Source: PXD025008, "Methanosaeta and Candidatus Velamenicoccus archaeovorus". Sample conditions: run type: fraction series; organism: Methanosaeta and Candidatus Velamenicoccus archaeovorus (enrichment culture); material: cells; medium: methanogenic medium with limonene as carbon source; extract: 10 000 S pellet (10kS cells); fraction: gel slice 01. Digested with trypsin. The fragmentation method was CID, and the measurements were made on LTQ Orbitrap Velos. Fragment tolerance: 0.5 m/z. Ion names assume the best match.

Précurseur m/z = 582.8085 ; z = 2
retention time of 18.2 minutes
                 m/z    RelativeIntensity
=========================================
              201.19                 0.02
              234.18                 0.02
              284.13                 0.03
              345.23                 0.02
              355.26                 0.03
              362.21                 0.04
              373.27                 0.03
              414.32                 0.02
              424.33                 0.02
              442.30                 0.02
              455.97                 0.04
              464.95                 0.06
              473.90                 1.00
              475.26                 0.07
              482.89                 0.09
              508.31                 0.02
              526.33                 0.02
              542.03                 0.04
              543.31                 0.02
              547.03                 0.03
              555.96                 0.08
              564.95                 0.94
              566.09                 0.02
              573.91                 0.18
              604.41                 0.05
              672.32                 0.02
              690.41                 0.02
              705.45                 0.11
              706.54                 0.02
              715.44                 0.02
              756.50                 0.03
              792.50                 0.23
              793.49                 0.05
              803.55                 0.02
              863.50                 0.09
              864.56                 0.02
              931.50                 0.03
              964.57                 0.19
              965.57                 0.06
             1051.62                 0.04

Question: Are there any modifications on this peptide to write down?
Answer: Modifications to report: none.

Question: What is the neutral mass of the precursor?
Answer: With 1.00728 as the proton mass, (m/z − 1.00728) × 2 = 1163.602 Da.

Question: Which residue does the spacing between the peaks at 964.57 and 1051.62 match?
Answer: The interval measures 87.05 and matches serine (S), residue mass 87.03.

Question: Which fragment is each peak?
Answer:
ion	m/z
b2	201.19
y2	234.18
b3-H2O	284.13
b4-H2O	355.26
y3	362.21
b4	373.27
b5-H2O	442.30
y9-H2O++	473.90
y4	475.26
y9++	482.89
y10++	526.33
b6-H2O	543.31
prec-H2O++	573.91
y5	604.41
b7-H2O	672.32
b7	690.41
y6	705.45
y6 M+1	706.54
y7	792.50
y7 M+1	793.49
b8	803.55
y8	863.50
y8 M+1	864.56
b9	931.50
y9	964.57
y9 M+1	965.57
y10	1051.62

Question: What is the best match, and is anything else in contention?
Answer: ISTASTEIQSK
Reliability: confident, 99%
Other contenders: nothing close